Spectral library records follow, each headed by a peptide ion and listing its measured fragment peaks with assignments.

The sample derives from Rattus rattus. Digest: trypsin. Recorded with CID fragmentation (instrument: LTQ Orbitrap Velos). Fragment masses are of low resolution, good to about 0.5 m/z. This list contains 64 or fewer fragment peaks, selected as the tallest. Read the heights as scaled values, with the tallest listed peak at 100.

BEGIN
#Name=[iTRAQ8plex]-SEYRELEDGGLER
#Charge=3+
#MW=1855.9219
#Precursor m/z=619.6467
[175.2,3] y1
[290.2,9]
[291.2,6]
[292.2,4]
[303.2,3]
[374.3,7]
[392.3,5] b1
[415.5,3]
[420.6,8]
[451.4,7]
[471.3,4]
[476.5,4]
[485.3,7]
[493.4,6] a2
[503.3,8] b2-H2O
[520.4,6]
[521.3,36] b2
[522.3,3] b2 isotope
[531.3,95] y5
[532.3,13] y5 isotope
[541.8,6]
[562.5,3]
[572.5,5]
[580.4,3]
[628.2,4]
[629.2,3]
[646.4,19] y6
[655.1,6]
[660.2,4]
[663.8,54] b8++
[664.4,13]
[669.0,100] y11++
[684.5,4] b3
[691.4,4]
[692.5,3]
[695.2,7]
[711.5,6]
[712.5,3]
[721.0,18] b10++
[733.5,3] y12++
[763.4,5]
[767.8,3]
[768.5,4]
[775.4,12] y7
[776.8,31]
[777.5,18] b11++
[806.4,15]
[807.4,3]
[819.2,5]
[820.1,7]
[823.3,4]
[842.1,22] b12++
[847.1,4]
[848.1,6]
[855.2,3]
[856.1,7]
[857.2,10]
[858.2,9]
[888.6,7] y8
[999.5,4]
[1017.5,6] y9
[1022.5,12]
[1023.5,3]
[1180.6,3]
END
ID confidence: 0.99

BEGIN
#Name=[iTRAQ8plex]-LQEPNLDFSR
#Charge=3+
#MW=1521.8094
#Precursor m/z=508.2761
[209.5,2]
[212.1,3]
[219.2,1]
[240.2,1]
[241.1,3]
[242.2,1]
[258.2,5]
[262.2,3] y2
[273.8,6]
[305.3,4]
[319.3,1]
[323.2,1]
[325.3,1]
[338.4,12] b3++
[371.3,2]
[386.6,1]
[390.4,1]
[397.4,1]
[408.2,1]
[409.3,10] y3
[410.3,2] y3 isotope
[416.2,4]
[417.2,3]
[418.4,37] b1
[419.4,4] b1 isotope
[424.9,100] y7++
[425.9,2]
[435.4,2]
[436.3,2]
[440.3,2]
[443.8,2] b5++
[471.6,1]
[480.3,3] y8-H2O++
[524.2,26] y4
[525.2,5] y4 isotope
[535.6,4]
[536.4,2]
[544.5,13] y9-H2O++
[545.3,3]
[546.4,22] b2
[547.4,3] b2 isotope
[551.1,1]
[553.5,7] y9++
[557.9,3] b7++
[601.1,2]
[610.0,2]
[637.3,8] y5
[638.4,2] y5 isotope
[674.6,4]
[675.4,60] b3
[676.4,13] b3 isotope
[751.4,4] y6
[752.4,1] y6 isotope
[831.4,2]
[848.5,23] y7
[849.5,10] y7 isotope
[886.6,6] b5
[887.5,2] b5 isotope
[959.5,1]
[960.5,2] y8-NH3
[977.5,4] y8
[978.6,2] y8 isotope
END
ID confidence: 0.99

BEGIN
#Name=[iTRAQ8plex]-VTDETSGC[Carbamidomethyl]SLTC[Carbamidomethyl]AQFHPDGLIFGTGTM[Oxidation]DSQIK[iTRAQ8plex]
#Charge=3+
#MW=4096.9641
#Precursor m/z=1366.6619
[404.1,8]
[451.3,7] y1
[620.5,15] b3
[686.5,5]
[749.4,11] b4
[779.6,19] y4
[780.6,8] y4 isotope
[850.5,5] b5
[1050.2,18] b16++
[1156.4,19] b18++
[1157.2,9]
[1199.7,7] y8
[1228.1,5]
[1241.7,11]
[1242.7,6]
[1275.2,4]
[1293.8,5]
[1297.9,6] b21++
[1313.9,100]
[1320.7,4]
[1331.2,23]
[1334.3,6]
[1336.6,8] b10-H2O
[1411.7,9]
[1440.9,11]
[1441.8,8]
[1504.7,10] y11
[1505.8,5] y11 isotope
[1506.8,6]
[1529.6,5] b26++
[1617.9,5] y12
[1619.9,6]
[1629.2,10]
[1637.8,5]
[1660.5,12] b28++
[1661.3,12]
[1686.8,5] b13
[1687.8,5] b13 isotope
[1708.2,6]
[1708.8,5]
[1724.0,12]
[1724.9,13]
[1726.0,6]
[1788.0,16] y14
[1789.0,13] y14 isotope
[1790.1,6]
[1815.0,14] b14
[1816.2,12] b14 isotope
[1817.2,6]
[1825.4,5]
[1848.8,7]
[1857.3,6]
[1865.9,12]
[1866.6,5]
[1898.1,8]
[1898.7,5]
[1909.9,6]
[1919.8,5]
[1935.8,9]
[1936.5,8]
[1940.7,13]
[1941.6,10]
[1961.5,9]
[1999.7,9]
END
ID confidence: 0.99

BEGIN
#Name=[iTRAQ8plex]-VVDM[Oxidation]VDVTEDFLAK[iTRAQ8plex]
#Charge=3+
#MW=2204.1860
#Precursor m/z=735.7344
[205.3,4]
[215.3,5]
[219.2,22]
[221.2,9]
[223.3,10]
[227.1,5]
[231.2,20]
[233.3,10]
[234.3,5]
[235.3,5]
[245.1,19]
[246.1,9]
[247.3,3]
[261.2,5]
[346.3,30]
[347.2,4]
[404.4,7] b1
[445.5,3]
[450.4,4]
[451.4,48] y1
[452.5,11] y1 isotope
[465.4,3]
[475.4,7] a2
[487.3,4]
[493.3,6]
[494.2,3]
[503.4,17] b2
[504.4,6]
[521.5,7]
[522.3,100] y2
[523.4,19] y2 isotope
[548.3,3]
[560.3,5]
[575.2,3]
[617.4,3]
[635.5,48] y3
[636.5,13] y3 isotope
[765.8,7]
[782.8,5]
[783.7,4]
[829.1,5]
[842.7,4] b12++
[864.7,20] b5
[865.7,3] b5 isotope
[878.4,5]
[897.6,10] y5
[898.7,5] y5 isotope
[921.5,4]
[922.5,3]
[951.6,5] a6
[979.6,13] b6
[980.7,4] b6 isotope
[981.8,3]
[993.9,9]
[995.3,4]
[1020.7,5]
[1026.6,4] y6
[1078.6,29] b7
[1079.6,20] b7 isotope
[1124.8,3]
[1149.7,3]
[1161.8,3]
[1180.7,4]
[1281.2,4]
END
ID confidence: 0.99

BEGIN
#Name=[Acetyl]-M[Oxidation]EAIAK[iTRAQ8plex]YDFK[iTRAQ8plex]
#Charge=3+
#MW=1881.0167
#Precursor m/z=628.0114
[190.1,10] b1
[201.2,5]
[219.3,8]
[305.3,8]
[319.2,16] b2
[388.5,9]
[390.2,56] b3
[391.3,9] b3 isotope
[409.5,6]
[439.0,3] y4++
[451.4,42] y1
[452.4,5] y1 isotope
[475.3,4] a4
[485.3,3] b4-H2O
[487.4,6]
[494.9,4]
[503.6,93]
[504.4,50]
[505.4,5]
[532.4,4]
[565.2,10] y9+++
[571.3,4]
[572.0,4]
[574.3,24] b5
[575.3,6] b5 isotope
[585.6,13] b7++
[591.3,4]
[597.6,4]
[598.5,61] y2
[599.5,21] y2 isotope
[643.1,20] b8++
[655.1,49] y5++
[667.5,5]
[681.7,9] y6-H2O++
[688.6,4]
[690.7,100] y6++
[691.6,5]
[695.5,4] y3-H2O
[702.6,6]
[711.5,7]
[712.5,5]
[713.5,69] y3
[714.5,17] y3 isotope
[716.7,14] b9++
[747.2,37] y7++
[748.1,3]
[782.6,23] y8++
[783.6,6]
[789.8,21]
[817.6,8]
[830.7,4]
[831.8,7]
[832.7,19]
[838.3,6]
[847.3,39] y9++
[848.1,3]
[858.6,6] y4-H2O
[875.9,5]
[876.6,49] y4
[877.6,18] y4 isotope
[980.6,4]
[1006.6,8] b6
[1007.6,4] b6 isotope
[1066.6,4]
END
ID confidence: 0.99

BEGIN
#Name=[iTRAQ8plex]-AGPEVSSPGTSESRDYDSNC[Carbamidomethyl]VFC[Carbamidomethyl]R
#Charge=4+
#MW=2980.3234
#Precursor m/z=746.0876
[330.3,3]
[376.3,10] b1
[379.9,14] b5++
[414.4,13]
[423.5,4]
[433.3,9] b2
[448.9,6]
[458.0,12]
[482.3,16] y3
[483.3,3] y3 isotope
[581.3,8] y4
[657.5,3]
[659.4,40] b4
[660.5,9] b4 isotope
[677.9,4]
[678.7,8]
[684.3,53] y17+++
[685.1,4]
[707.4,6]
[713.3,13] y18+++
[757.9,3]
[758.6,14] b5
[759.5,5] b5 isotope
[771.0,6]
[775.5,3]
[789.8,4]
[790.7,3]
[795.4,3]
[801.4,16]
[804.2,6]
[827.6,10] b6-H2O
[828.5,3] b6-H2O isotope
[845.5,7] b6
[846.5,3] b6 isotope
[854.3,3]
[855.2,6]
[881.8,2]
[883.2,4]
[898.2,7] y14++
[907.9,3]
[914.6,4] b7-H2O
[932.6,22] b7
[933.6,9] b7 isotope
[936.6,4]
[942.5,4] y7
[948.7,4] y15++
[963.2,4]
[977.2,10] y16++
[978.2,4]
[1007.8,3]
[1016.7,20] y17-H2O++
[1017.7,8]
[1020.8,5]
[1025.8,100] y17++
[1026.6,45]
[1060.1,3]
[1069.2,10] y18++
[1070.0,5]
[1085.8,3]
[1094.8,19]
[1095.6,8]
[1103.7,3]
[1112.7,8]
[1113.7,5]
END
ID confidence: 0.99